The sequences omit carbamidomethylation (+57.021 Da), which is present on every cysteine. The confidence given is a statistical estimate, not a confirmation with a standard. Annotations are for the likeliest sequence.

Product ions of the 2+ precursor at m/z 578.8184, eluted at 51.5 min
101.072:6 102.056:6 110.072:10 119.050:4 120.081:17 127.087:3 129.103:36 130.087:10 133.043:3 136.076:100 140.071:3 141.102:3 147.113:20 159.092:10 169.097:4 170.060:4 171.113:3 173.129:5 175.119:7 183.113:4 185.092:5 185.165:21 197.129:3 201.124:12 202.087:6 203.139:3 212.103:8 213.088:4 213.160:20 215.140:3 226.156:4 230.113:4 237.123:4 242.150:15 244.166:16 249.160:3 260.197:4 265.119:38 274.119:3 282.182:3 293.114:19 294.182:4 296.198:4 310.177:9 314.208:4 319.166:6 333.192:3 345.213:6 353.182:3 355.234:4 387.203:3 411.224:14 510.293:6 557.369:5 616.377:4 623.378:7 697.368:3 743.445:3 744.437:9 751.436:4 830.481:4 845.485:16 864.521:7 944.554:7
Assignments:
101.07  Q immonium
102.06  E immonium
129.10  y1-H2O
130.09  y1-NH3
136.08  Y immonium
147.11  y1
265.12  a2
293.11  b2
296.20  internal LVT-H2O
310.18  y2
314.21  internal LVT
355.23  internal LQL
411.22  y3
510.29  y4
623.38  y5
751.44  y6
864.52  y7
Peptide matches:
1. YELQLVTYK (99%)
Mods: none; Formula: C55H85N11O16; Bond coverage: 7 of 8; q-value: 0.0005; Protein match: Plectin (PLEC, A0A9L0RSR0); Organism: Equus caballus; Measured neutral mass: 1155.622 Da; Termini: one end was not made by the enzyme; Stretches of unproven order: Y1-E2

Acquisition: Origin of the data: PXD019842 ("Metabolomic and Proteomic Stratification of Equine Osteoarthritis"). Species: Equus caballus. Sample details: material: synovial fluid; extract: ProteoMiner depleted. Proteolytic enzyme: trypsin. The instrument in this experiment was Q Exactive.